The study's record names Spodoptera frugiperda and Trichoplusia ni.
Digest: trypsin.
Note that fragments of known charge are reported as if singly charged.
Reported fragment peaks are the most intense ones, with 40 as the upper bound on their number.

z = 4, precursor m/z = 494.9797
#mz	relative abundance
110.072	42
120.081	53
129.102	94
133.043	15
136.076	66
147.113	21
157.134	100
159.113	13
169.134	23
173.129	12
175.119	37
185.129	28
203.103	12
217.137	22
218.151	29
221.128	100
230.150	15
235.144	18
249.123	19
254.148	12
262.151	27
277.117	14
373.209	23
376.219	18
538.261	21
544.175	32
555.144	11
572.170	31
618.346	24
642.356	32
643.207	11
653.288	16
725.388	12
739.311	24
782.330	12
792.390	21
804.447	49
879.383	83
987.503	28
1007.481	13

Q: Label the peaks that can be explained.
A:
mz,ion
110.072,imm(H)
120.081,imm(F)
133.043,a1
175.119,y1
262.151,y2
538.261,y4
544.175,a4
555.144,b4-NH3
572.170,b4
643.207,b5
653.288,y5
782.330,y6
879.383,y7
1007.481,y8

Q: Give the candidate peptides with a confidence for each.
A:
  C[+57.0215]C[+57.0215]NHALLTKPEDFESR (99%)